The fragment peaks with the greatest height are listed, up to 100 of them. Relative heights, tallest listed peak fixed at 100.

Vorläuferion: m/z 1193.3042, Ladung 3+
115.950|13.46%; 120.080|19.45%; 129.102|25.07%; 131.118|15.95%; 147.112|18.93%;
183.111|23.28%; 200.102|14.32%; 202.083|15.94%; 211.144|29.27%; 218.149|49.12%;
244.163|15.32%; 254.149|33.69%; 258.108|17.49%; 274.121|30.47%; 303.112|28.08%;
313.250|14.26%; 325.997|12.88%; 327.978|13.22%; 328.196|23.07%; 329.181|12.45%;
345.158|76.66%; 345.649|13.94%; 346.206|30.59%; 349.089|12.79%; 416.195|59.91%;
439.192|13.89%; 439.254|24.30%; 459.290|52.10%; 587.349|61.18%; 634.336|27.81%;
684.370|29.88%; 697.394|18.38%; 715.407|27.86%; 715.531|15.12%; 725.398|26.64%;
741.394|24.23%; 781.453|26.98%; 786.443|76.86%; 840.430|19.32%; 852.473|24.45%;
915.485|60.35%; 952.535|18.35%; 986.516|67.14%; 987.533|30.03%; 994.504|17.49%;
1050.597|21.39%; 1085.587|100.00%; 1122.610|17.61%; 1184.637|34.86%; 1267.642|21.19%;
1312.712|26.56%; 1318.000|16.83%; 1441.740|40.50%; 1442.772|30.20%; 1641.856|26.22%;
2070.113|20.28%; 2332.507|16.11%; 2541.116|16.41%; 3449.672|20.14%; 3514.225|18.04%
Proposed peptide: LC(cam)AAPLVEGTLAAVVAANSGASLEQVVAEAQGALQAK
Estimated confidence: 90%
Modifications: carbamidomethylation on C2; Calculated mass: 3576.8821 Da; Precursor error: +2.4 ppm; Explained intensity: 58%; Bonds covered: 16 of 36
Explained peaks: y1-H2O = 129.102, y1 = 147.112, internal-AQ = 200.102, internal-NS = 202.083, internal-PL = 211.144, y2 = 218.149, internal-EQ = 258.108, b2 = 274.121, internal-C(cam)AA = 303.112, y3-H2O = 328.196, y3-NH3 = 329.181, b3 = 345.158, y3 = 346.206, b4 = 416.195, internal-PLVE = 439.254, y4 = 459.290, y6 = 587.349, y7 = 715.407, b7 = 725.398, y8 = 786.443, y9 = 915.485, y10 = 986.516, b10-H2O = 994.504, y11 = 1085.587, y13 = 1312.712, y16 = 1641.856

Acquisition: Cleaved with trypsin. The fragmentation method was HCD, and the measurements were made on Q Exactive HF.